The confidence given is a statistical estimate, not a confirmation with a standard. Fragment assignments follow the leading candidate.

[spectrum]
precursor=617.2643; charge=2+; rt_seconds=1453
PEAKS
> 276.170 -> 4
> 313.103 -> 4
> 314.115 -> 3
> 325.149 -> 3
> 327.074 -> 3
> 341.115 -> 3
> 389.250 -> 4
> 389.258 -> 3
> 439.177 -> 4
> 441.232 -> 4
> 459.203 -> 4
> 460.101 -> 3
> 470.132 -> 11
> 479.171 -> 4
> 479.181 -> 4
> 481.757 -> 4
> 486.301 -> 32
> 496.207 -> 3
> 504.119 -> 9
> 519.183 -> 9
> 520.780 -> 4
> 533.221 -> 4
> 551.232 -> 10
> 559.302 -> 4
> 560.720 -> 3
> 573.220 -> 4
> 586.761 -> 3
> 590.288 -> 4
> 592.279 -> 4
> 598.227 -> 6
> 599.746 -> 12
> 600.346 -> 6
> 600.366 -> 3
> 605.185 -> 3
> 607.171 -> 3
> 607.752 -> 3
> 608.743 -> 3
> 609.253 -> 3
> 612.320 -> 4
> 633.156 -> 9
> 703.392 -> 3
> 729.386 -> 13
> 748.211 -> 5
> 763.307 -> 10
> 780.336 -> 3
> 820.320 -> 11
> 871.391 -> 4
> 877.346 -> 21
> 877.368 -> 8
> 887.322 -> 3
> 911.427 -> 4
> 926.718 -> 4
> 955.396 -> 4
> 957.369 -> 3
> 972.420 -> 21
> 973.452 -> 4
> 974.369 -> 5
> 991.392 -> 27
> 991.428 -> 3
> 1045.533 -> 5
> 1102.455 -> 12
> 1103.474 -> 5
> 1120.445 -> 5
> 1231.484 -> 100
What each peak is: y3 +Y[+79.9663]EK (519.18), y5 +FP (763.31), y6 +G (820.32), y7 +G (877.35), y7^2 (439.18), y8 +N (991.39), y8^2 (496.21), y9 +E (1120.45), y9^2 (560.72), y4-H2O (598.23), y8-NH3 (974.37), parent-NH3^2 (608.74), internal-PY[+79.9663]E (470.13)
Assignment: LENGGFPY[+79.9663]EK
Probability: 99%
Could also be: none close
Error: +2.1 ppm | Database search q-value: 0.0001 | From protein: Migration and invasion enhancer 1 (MIEN1, Q9BRT3) | Protein positions: 78-87 | Observed mass: 1232.514 Da | Stretches of unproven order: F6-P7, Y8-K10

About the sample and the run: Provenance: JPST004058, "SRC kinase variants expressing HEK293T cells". Derived from Homo sapiens. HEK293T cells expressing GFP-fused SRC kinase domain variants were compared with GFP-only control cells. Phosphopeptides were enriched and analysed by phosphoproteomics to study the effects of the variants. The sample: strain: HEK293T; material: cell lysate; extract: TiO2 phosphopeptide enrichment. Proteolytic enzyme: trypsin.